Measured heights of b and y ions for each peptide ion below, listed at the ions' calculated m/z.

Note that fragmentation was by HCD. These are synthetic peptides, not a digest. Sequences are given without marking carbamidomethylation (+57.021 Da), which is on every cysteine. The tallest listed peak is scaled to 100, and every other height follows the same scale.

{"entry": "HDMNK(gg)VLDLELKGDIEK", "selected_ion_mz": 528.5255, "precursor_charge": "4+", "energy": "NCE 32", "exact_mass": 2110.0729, "masses": [147.113, 253.093, 276.155, 345.195, 370.661, 384.134, 389.239, 401.737, 420.195, 424.906, 466.258, 498.177, 504.266, 522.800, 534.251, 561.288, 580.314, 636.856, 686.390, 689.383, 740.314, 802.467, 839.383, 931.509, 1044.594, 1159.620], "heights": [19, 16, 7, 2, 18, 9, 9, 9, 5, 3, 5, 15, 2, 29, 1, 32, 36, 100, 27, 21, 11, 17, 3, 12, 7, 8], "ion": ["y1+", "b2+", "y2+", "y6++", "b5++", "b3+", "y3+", "y7++", "b6++", "y11+++", "y8++", "b4+", "y4+", "y9++", "b8++", "y5+", "y10++", "y11++", "y12++", "y6+", "b5+", "y7+", "b6+", "y8+", "y9+", "y10+"]}

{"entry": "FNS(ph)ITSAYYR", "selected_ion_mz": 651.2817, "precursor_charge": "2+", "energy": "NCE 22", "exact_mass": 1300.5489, "masses": [175.119, 262.119, 338.182, 429.117, 501.246, 542.201, 572.283, 577.748, 659.315, 730.281, 760.362, 801.318, 873.446, 964.381, 1040.445, 1154.488], "heights": [7, 37, 14, 12, 19, 1, 16, 10, 43, 2, 100, 1, 17, 1, 25, 2], "ion": ["y1+", "b2+", "y2+", "b3+", "y3+", "b4+", "y4+", "y9++", "y5+", "b6+", "y6+", "b7+", "y7+", "b8+", "y8+", "y9+"]}

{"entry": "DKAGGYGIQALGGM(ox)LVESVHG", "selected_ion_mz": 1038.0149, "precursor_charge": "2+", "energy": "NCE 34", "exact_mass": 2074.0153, "masses": [213.098, 244.129, 312.167, 315.166, 372.188, 399.199, 429.209, 528.241, 592.273, 627.310, 649.294, 668.322, 740.394, 762.378, 890.437, 961.474, 980.501, 1001.472, 1074.558, 1114.556, 1185.593], "heights": [100, 10, 9, 11, 8, 18, 6, 16, 11, 6, 10, 6, 7, 15, 11, 10, 4, 15, 8, 8, 10], "ion": ["y2+", "b2+", "y3+", "b3+", "b4+", "y4+", "b5+", "y5+", "b6+", "y6+", "b7+", "b14++", "y7+", "b8+", "b9+", "b10+", "y20++", "y10+", "b11+", "y11+", "y12+"]}

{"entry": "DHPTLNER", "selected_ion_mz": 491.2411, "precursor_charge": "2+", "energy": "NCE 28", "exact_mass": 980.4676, "masses": [175.119, 253.093, 350.146, 365.198, 418.204, 433.728, 531.289, 632.336, 729.389, 807.363], "heights": [4, 83, 1, 11, 1, 7, 2, 5, 100, 1], "ion": ["y1+", "b2+", "b3+", "y6++", "y3+", "y7++", "y4+", "y5+", "y6+", "b7+"]}

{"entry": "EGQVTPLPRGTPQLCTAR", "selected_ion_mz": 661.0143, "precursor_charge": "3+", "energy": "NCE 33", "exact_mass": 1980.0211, "masses": [175.119, 315.130, 414.198, 423.219, 507.234, 620.318, 628.830, 685.372, 725.383, 733.898, 748.377, 784.422, 833.956, 845.430, 897.986, 926.497, 1003.499], "heights": [4, 12, 1, 2, 2, 7, 11, 4, 4, 100, 1, 48, 26, 4, 2, 2, 2], "ion": ["y1+", "b3+", "b4+", "y7++", "y4+", "y5+", "y11++", "y12++", "b7+", "y13++", "y6+", "y14++", "y15++", "y7+", "y16++", "y17++", "y9+"]}

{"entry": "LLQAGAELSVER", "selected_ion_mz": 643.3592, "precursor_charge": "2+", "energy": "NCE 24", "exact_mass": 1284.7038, "masses": [175.119, 227.175, 304.162, 355.234, 403.230, 426.271, 483.293, 490.262, 530.275, 554.330, 586.817, 603.346, 683.372, 732.389, 796.456, 803.426, 860.447, 883.488, 931.484, 1059.543, 1172.627], "heights": [5, 31, 7, 52, 8, 26, 6, 31, 92, 7, 18, 27, 7, 33, 4, 22, 97, 2, 100, 52, 2], "ion": ["y1+", "b2+", "y2+", "b3+", "y3+", "b4+", "b5+", "y4+", "y10++", "b6+", "y11++", "y5+", "b7+", "y6+", "b8+", "y7+", "y8+", "b9+", "y9+", "y10+", "y11+"]}

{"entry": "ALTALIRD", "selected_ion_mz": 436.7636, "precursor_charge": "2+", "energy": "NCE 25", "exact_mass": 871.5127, "masses": [134.045, 185.128, 286.176, 290.146, 344.703, 357.213, 403.230, 516.314, 587.351, 688.399], "heights": [4, 100, 28, 16, 8, 8, 40, 58, 46, 86], "ion": ["y1+", "b2+", "b3+", "y2+", "y6++", "b4+", "y3+", "y4+", "y5+", "y6+"]}

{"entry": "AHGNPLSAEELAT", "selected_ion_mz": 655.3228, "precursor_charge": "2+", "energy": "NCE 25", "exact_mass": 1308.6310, "masses": [120.066, 191.103, 209.103, 266.125, 304.187, 374.690, 380.168, 433.229, 439.212, 477.220, 503.733, 560.275, 590.305, 595.794, 677.337, 720.341, 748.374, 877.416, 930.478, 1006.459, 1101.542, 1119.543, 1190.580], "heights": [9, 24, 9, 2, 4, 3, 14, 2, 23, 1, 100, 59, 22, 32, 12, 2, 15, 16, 2, 82, 1, 35, 5], "ion": ["y1+", "y2+", "b2+", "b3+", "y3+", "b8++", "b4+", "y4+", "b9++", "b5+", "b10++", "b11++", "b6+", "b12++", "b7+", "y7+", "b8+", "b9+", "y9+", "b10+", "y11+", "b11+", "b12+"]}

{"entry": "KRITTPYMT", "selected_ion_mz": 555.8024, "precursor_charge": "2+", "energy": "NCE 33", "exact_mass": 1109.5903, "masses": [120.066, 251.106, 285.203, 300.695, 349.221, 398.287, 414.169, 430.753, 496.273, 499.335, 511.222, 600.383, 612.270, 697.436, 860.499, 982.503, 991.539], "heights": [56, 65, 5, 2, 34, 3, 1, 86, 44, 5, 13, 29, 2, 3, 100, 1, 16], "ion": ["y1+", "y2+", "b2+", "b5++", "b6++", "b3+", "y3+", "b7++", "b8++", "b4+", "y4+", "b5+", "y5+", "b6+", "b7+", "y8+", "b8+"]}

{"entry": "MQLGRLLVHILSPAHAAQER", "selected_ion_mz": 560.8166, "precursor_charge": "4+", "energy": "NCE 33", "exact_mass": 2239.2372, "masses": [175.119, 260.106, 304.162, 350.202, 356.180, 391.699, 406.744, 432.220, 440.225, 443.906, 456.278, 483.741, 503.257, 524.808, 540.283, 552.318, 556.324, 574.294, 581.350, 596.825, 603.682, 623.359, 637.892, 661.053, 665.355, 681.408, 699.397, 703.740, 711.353, 729.934, 765.453, 782.390, 812.481, 879.443, 911.549, 966.475, 1048.608, 1079.559, 1161.693, 1192.643], "heights": [18, 18, 2, 5, 57, 6, 3, 11, 60, 31, 3, 41, 58, 60, 25, 6, 10, 100, 24, 22, 2, 9, 13, 24, 14, 27, 24, 10, 24, 7, 36, 10, 24, 39, 67, 25, 7, 23, 2, 2], "ion": ["y1+", "b2+", "y2+", "b6++", "y6++", "y7++", "b7++", "y3+", "y8++", "y12+++", "b8++", "y9++", "y4+", "b9++", "y10++", "y15+++", "b15+++", "y5+", "b10++", "y11++", "b17+++", "y17+++", "b11++", "y18+++", "y12++", "b12++", "b6+", "y19+++", "y6+", "b13++", "b14++", "y7+", "b7+", "y8+", "b8+", "y9+", "b9+", "y10+", "b10+", "y11+"]}

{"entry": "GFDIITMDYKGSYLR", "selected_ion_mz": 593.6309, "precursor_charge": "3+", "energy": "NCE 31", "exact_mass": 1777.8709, "masses": [175.119, 205.097, 288.203, 320.124, 362.211, 433.208, 443.743, 451.266, 501.256, 538.298, 566.776, 595.320, 617.300, 673.842, 723.415, 730.384, 787.898, 886.478, 1001.505, 1132.546, 1233.593, 1346.677], "heights": [13, 46, 2, 76, 4, 12, 15, 3, 12, 4, 26, 43, 86, 100, 19, 24, 56, 18, 20, 14, 19, 2], "ion": ["y1+", "b2+", "y2+", "b3+", "y6++", "b4+", "y7++", "y3+", "y8++", "y4+", "y9++", "y5+", "y10++", "y11++", "y6+", "y12++", "y13++", "y7+", "y8+", "y9+", "y10+", "y11+"]}

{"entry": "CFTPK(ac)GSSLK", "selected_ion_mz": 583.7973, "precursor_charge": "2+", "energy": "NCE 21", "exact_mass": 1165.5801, "masses": [147.113, 308.106, 347.229, 379.724, 409.154, 430.248, 491.282, 661.388, 758.441, 859.488, 1006.557, 1020.482], "heights": [6, 53, 1, 11, 57, 13, 11, 3, 100, 75, 3, 3], "ion": ["y1+", "b2+", "y3+", "y7++", "b3+", "y8++", "y5+", "y6+", "y7+", "y8+", "y9+", "b9+"]}